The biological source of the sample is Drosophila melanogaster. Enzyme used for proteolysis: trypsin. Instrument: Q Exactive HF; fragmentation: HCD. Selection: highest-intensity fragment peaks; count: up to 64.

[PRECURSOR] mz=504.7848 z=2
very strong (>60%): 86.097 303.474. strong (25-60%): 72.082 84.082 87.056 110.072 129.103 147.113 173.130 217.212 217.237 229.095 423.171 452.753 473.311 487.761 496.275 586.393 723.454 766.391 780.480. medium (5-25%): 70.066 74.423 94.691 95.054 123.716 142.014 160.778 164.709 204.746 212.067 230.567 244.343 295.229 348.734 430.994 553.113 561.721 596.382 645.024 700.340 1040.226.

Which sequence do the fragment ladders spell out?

Taking the precursor at m/z 504.7848 with its charge of 2+, we get a neutral mass of 1007.555 Da.

Start at 19.018 (water plus a proton) and follow the y series from the C-terminus:
y1 147.113: +128.095 = K
y ion 473.311: +326.198 = residues not identified by this step
y ion 586.393: +113.082 = L/I
y ion 723.454: +137.061 = H
y ion 780.480: +57.026 = G
The gap from the last y ion to the whole peptide (MH+) is 228.08, which corresponds to a gap consistent with M + P, or N + N

With a proton (1.007) as the starting point, the b ladder from the N-terminus reads:
b2 229.095: +228.088 = a gap consistent with M + P, or N + N
b4 423.171: +194.076 = a gap consistent with G + H

So far the sequence reads {228.088}GHL{326.198}K, with masses in place of the unread parts. L stands for leucine or isoleucine, which have the same mass.

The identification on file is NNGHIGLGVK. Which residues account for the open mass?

- NN: calculated 228.086, observed 228.088
- GLGV: calculated 326.195, observed 326.198
Whole peptide: calculated 1007.551 Da, measured 1007.555.

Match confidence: 0.99
Annotated peaks:
ion	m/z
immonium V	72.082
immonium K-NH3	84.082
immonium L/I	86.097
a1	87.056
immonium H	110.072
y1-H2O	129.103
y1	147.113
b2-NH3	212.067
b2	229.095
b4	423.171
y5	473.311
precursor-NH3++	496.275
y6	586.393
y7	723.454
y8	780.480